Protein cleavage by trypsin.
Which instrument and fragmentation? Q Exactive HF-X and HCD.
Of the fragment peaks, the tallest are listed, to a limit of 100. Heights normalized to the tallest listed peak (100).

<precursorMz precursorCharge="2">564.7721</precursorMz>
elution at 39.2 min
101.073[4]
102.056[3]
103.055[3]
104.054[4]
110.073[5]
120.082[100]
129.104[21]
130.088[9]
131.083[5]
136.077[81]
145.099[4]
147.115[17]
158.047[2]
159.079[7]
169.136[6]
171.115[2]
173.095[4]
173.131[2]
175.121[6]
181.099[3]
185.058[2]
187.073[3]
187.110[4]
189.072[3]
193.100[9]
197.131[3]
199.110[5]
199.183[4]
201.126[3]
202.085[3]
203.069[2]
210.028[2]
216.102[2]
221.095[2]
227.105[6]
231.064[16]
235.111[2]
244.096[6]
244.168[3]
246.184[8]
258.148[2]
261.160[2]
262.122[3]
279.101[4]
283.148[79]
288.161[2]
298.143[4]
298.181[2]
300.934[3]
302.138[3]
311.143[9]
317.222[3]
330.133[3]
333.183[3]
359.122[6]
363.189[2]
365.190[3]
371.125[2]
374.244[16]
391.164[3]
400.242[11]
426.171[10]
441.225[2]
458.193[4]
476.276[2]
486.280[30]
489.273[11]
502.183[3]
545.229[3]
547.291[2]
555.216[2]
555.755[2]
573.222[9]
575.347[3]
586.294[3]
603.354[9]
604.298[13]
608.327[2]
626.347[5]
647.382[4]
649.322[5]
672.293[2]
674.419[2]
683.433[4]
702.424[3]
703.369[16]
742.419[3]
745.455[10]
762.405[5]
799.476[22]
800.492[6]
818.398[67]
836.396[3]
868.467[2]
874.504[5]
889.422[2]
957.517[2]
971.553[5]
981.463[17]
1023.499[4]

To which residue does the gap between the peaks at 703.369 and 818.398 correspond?
The spacing comes out at 115.029. That corresponds to aspartate (D), residue mass 115.027.

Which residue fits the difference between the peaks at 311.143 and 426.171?
The gap is 115.028, which matches aspartate (D), residue mass 115.027.

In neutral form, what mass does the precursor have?
1127.530 Da, from (m/z − 1.00728) × 2.

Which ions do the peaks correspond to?
y1: 147.115
y2: 246.184
y3: 317.222
y4: 374.244
y5: 489.273
y6: 604.298
y7: 703.369
y8: 818.398
y9: 981.463
b2: 311.143
b3: 426.171
y1-H2O: 129.104
y1-NH3: 130.088
y6-H2O: 586.294
a2: 283.148
int(AV): 171.115
int(DD-CO): 203.069
int(DD): 231.064
int(DGA): 244.096
int(YD): 279.101
int(DVD): 330.133
int(DDGA): 359.122
immonium F: 120.082
immonium Y: 136.077

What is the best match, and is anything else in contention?
FYDVDDGAVK, 99%

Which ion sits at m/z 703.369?
The annotation at m/z 703.369 is y7, which stands for the last 7 residues (VDDGAVK), charge 1+.

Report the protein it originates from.
ABC transporter ATP-binding protein (KII88_01760, A0AB35FXX0, Leuconostoc gelidum), residues 403 to 412 (shared; other genes: 1).

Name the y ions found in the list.
y1, y2, y3, y4, y5, y6, y7, y8 and y9.

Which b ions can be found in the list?
b2 and b3.